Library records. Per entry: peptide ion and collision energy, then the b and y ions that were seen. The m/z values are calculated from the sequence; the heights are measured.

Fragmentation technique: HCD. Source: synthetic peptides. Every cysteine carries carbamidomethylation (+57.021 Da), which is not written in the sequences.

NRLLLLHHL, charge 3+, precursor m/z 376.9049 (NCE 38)
132.102=3 <y1>
136.079=1 <b2++>
269.161=78 <y2>
271.151=100 <b2>
384.235=58 <b3>
406.220=14 <y3>
497.319=38 <b4>
519.304=4 <y4>
610.404=8 <b5>
723.488=2 <b6>
860.547=1 <b7>

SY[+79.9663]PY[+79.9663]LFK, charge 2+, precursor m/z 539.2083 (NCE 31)
147.113=22 <y1>
294.181=9 <y2>
331.069=50 <b2>
374.177=15 <y5++>
407.265=8 <y3>
495.692=2 <y6++>
650.295=7 <y4>
671.151=2 <b4>
747.348=100 <y5>

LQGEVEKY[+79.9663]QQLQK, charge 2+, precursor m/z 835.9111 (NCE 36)
147.113=27 <y1>
242.150=100 <b2>
275.171=34 <y2>
299.171=34 <b3>
388.255=29 <y3>
428.214=31 <b4>
508.252=7 <y7++>
516.314=15 <y4>
527.282=8 <b5>
572.774=7 <y8++>
578.258=12 <b9++>
622.308=12 <y9++>
642.287=8 <b10++>
644.373=18 <y5>
656.325=6 <b6>
698.829=2 <b11++>
715.340=31 <y11++>
784.420=3 <b7>
887.402=41 <y6>
1015.497=23 <y7>
1027.450=6 <b8>
1144.540=16 <y8>
1155.508=23 <b9>
1243.608=18 <y9>
1283.567=15 <b10>
1429.672=28 <y11>

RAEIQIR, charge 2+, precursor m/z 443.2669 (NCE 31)
175.119=100 <y1>
288.203=7 <y2>
357.188=44 <b3>
416.262=8 <y3>
470.272=53 <b4>
529.346=36 <y4>
598.331=91 <b5>
658.388=46 <y5>
711.415=29 <b6>
729.425=78 <y6>

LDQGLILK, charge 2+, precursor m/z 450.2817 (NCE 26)
147.113=9 <y1>
229.118=10 <b2>
260.197=11 <y2>
357.177=7 <b3>
373.281=7 <y3>
393.740=3 <y7++>
414.198=4 <b4>
486.365=2 <y4>
527.282=7 <b5>
543.386=34 <y5>
640.366=5 <b6>
671.445=20 <y6>
786.472=100 <y7>

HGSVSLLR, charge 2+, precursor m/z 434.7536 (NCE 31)
175.119=21 <y1>
195.088=36 <b2>
282.120=5 <b3>
288.203=2 <y2>
381.188=2 <b4>
401.287=1 <y3>
468.220=3 <b5>
488.319=9 <y4>
581.304=5 <b6>
587.388=9 <y5>
674.420=31 <y6>
694.388=2 <b7>
731.441=100 <y7>

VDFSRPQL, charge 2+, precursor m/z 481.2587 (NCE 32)
132.102=11 <y1>
215.103=24 <b2>
357.213=16 <y3>
374.211=1 <y6++>
513.314=7 <y4>
600.346=41 <y5>
605.304=5 <b5>
747.415=100 <y6>
830.416=2 <b7>
862.442=84 <y7>

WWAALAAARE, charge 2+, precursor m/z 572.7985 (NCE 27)
304.162=2 <y2>
373.166=29 <b2>
375.199=5 <y3>
444.203=13 <b3>
446.236=18 <y4>
479.759=1 <y9++>
515.240=5 <b4>
517.273=37 <y5>
628.324=2 <b5>
630.357=23 <y6>
699.361=1 <b6>
701.394=31 <y7>
772.431=100 <y8>
958.510=12 <y9>

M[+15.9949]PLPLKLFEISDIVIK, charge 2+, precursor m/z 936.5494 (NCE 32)
147.113=53 <y1>
245.095=36 <b2>
260.197=81 <y2>
358.180=73 <b3>
359.265=43 <y3>
472.349=43 <y4>
478.786=9 <b8++>
543.307=42 <b9++>
599.849=14 <b10++>
674.408=34 <y6>
696.411=13 <b6>
700.878=44 <b12++>
757.420=20 <b13++>
787.492=30 <y7>
809.495=42 <b7>
956.564=18 <b8>
1063.603=100 <y9>
1085.606=31 <b9>
1176.688=63 <y10>
1400.749=43 <b12>
1513.833=24 <b13>
1612.902=18 <b14>

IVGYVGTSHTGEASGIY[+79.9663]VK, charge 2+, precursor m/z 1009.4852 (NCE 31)
147.113=13 <y1>
213.160=24 <b2>
270.181=19 <b3>
433.245=45 <b4>
489.211=83 <y3>
659.316=41 <y5>
743.832=48 <y14++>
746.348=22 <y6>
793.367=76 <y15++>
817.386=20 <y7>
903.409=100 <y17++>
952.943=16 <y18++>
1003.450=51 <y9>
1104.497=49 <y10>
1272.622=20 <b13>
1328.588=14 <y12>
1486.657=60 <y14>
1585.726=16 <y15>

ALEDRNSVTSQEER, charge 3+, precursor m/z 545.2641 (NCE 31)
175.119=6 <y1>
185.128=16 <b2>
304.162=11 <y2>
324.651=2 <y5++>
375.175=3 <y6++>
393.691=6 <b7++>
433.204=10 <y3>
493.749=3 <b9++>
561.263=14 <y4>
603.297=6 <y10++>
648.295=30 <y5>
660.811=17 <y11++>
699.342=4 <b6>
725.332=100 <y12++>
749.342=76 <y6>
781.874=11 <y13++>
786.374=26 <b7>
848.411=3 <y7>
885.442=14 <b8>
986.490=2 <b9>

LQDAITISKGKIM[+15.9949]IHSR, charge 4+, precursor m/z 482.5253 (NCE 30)
175.119=12 <y1>
242.150=22 <b2>
262.151=3 <y2>
357.177=3 <b3>
386.710=4 <y6++>
391.557=3 <y10+++>
399.210=9 <y3>
428.214=3 <b4>
429.252=9 <y11+++>
450.758=3 <y7++>
462.934=25 <y12+++>
479.269=16 <y8++>
500.629=24 <y13+++>
512.294=3 <y4>
524.308=12 <y14+++>
543.316=21 <y9++>
562.650=45 <y15+++>
578.340=22 <b11++>
586.832=78 <y10++>
605.337=7 <y16+++>
642.346=3 <b6>
643.374=41 <y11++>
659.329=12 <y5>
693.898=100 <y12++>
708.400=4 <b13++>
750.440=21 <y13++>
772.413=10 <y6>
785.958=9 <y14++>
957.530=11 <y8>

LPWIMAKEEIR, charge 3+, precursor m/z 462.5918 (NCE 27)
175.119=6 <y1>
211.144=8 <b2>
288.203=17 <y2>
337.695=4 <y5++>
373.214=4 <y6++>
397.223=12 <b3>
417.246=8 <y3>
438.734=17 <y7++>
495.276=33 <y8++>
546.288=21 <y4>
588.316=67 <y9++>
636.842=100 <y10++>
674.383=8 <y5>
745.420=12 <y6>
876.461=21 <y7>
989.545=12 <y8>